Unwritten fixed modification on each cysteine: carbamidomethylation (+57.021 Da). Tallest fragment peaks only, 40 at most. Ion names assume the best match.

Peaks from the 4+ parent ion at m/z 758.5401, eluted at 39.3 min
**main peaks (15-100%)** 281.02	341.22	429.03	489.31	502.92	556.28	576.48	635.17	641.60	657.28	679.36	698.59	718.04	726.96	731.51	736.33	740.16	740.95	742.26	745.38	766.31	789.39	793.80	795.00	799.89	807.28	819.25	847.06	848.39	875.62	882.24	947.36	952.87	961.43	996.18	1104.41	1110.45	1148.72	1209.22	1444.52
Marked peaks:
489.31 y4
576.48 y5 +S
736.33 y6 +C
807.28 y7 +A
847.06 y16²⁺
875.62 y17²⁺ +G
961.43 y19²⁺ +N[+0.9840]G
635.17 b5
882.24 b7 +CS
996.18 b9 +GG
1110.45 b10 +N
698.59 b14²⁺
726.96 b15²⁺ +G
1148.72 b23²⁺
789.39 y7-H2O
1104.41 b22-H2O²⁺ or b22-NH3²⁺
Best match: QCSCVCSGGNN[+0.9840]GGGGNNNVCAVACSPGCR
Est. probability: 0.40
Could also be: QCSCVCSGGNNGGGGNNN[+0.9840]VCAVACSPGCR (prob. 0.15); QCSCVCSGGNNGGGGNN[+0.9840]NVCAVACSPGCR (prob. 0.10); QCSCVCSGGNNGGGGN[+0.9840]NNVCAVACSPGCR (prob. 0.10)
The doubt is over which residue is modified.

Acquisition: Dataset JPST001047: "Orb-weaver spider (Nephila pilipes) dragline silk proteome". Material from Nephila pilipes was analysed. Experimental condition: material: dragline silk. Proteolysis: trypsin. Instrument for these spectra: LTQ Orbitrap. Fragments were measured at unit resolution, so match them within 0.5 m/z.